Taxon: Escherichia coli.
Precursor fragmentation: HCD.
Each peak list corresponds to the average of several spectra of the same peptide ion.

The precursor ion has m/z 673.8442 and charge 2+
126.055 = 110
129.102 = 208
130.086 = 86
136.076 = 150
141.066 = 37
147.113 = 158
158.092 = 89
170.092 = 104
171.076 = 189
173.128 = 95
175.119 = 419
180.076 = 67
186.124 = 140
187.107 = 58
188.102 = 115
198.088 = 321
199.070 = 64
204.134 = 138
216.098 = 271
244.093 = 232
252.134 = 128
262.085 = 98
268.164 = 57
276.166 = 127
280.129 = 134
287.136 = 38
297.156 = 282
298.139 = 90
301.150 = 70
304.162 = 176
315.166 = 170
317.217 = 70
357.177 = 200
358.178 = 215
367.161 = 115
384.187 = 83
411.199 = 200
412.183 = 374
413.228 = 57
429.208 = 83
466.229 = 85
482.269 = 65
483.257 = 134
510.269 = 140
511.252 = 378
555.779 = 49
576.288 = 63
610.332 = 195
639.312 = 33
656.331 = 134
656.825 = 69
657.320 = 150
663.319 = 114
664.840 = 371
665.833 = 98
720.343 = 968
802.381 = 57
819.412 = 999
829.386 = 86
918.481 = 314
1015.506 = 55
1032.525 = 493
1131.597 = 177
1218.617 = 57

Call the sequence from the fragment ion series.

For the precursor at m/z 673.8442 in charge state 2+, the neutral mass is 1345.674 Da.

Series: y; read from: C-terminus; start: water plus a proton (19.018):
y1 175.119: +156.101 = R
y2 276.166: +101.047 = T
y3 413.228: +137.062 = H
y4 576.288: +163.060 = Y
y5 663.319: +87.031 = S
y6 720.343: +57.024 = G
y7 819.412: +99.069 = V
y8 918.481: +99.069 = V
y9 1032.525: +114.044 = N
y10 1131.597: +99.072 = V
y11 1218.617: +87.020 = S
Delta mass, final y ion to intact peptide (MH+): 128.06 = Q

The b series goes from the N-terminus, and its starting value is a proton (1.007):
b2 216.098: +215.091 = tentatively N + T, or Q + S, order unknown
b3 315.166: +99.068 = V
b4 429.208: +114.042 = N

The match is QSVNVVGSYHTR (calculated mass 1345.674 Da).

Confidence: very high
Fragment matches: 175.119 (y1); 276.166 (y2); 413.228 (y3); 576.288 (y4); 663.319 (y5); 720.343 (y6); 819.412 (y7); 918.481 (y8); 1032.525 (y9); 1131.597 (y10); 1218.617 (y11); 216.098 (b2); 315.166 (b3); 429.208 (b4); 158.092 (y1-NH3); 802.381 (y7-NH3); 1015.506 (y9-NH3); 198.088 (b2-H2O); 199.070 (b2-NH3); 297.156 (b3-H2O); 298.139 (b3-NH3); 411.199 (b4-H2O); 412.183 (b4-NH3); 510.269 (b5-H2O); 511.252 (b5-NH3); 188.102 (a2); 664.840 (prec-H2O^2+); 187.107 (SV internal); 301.150 (SVN internal); 136.076 (immonium Y)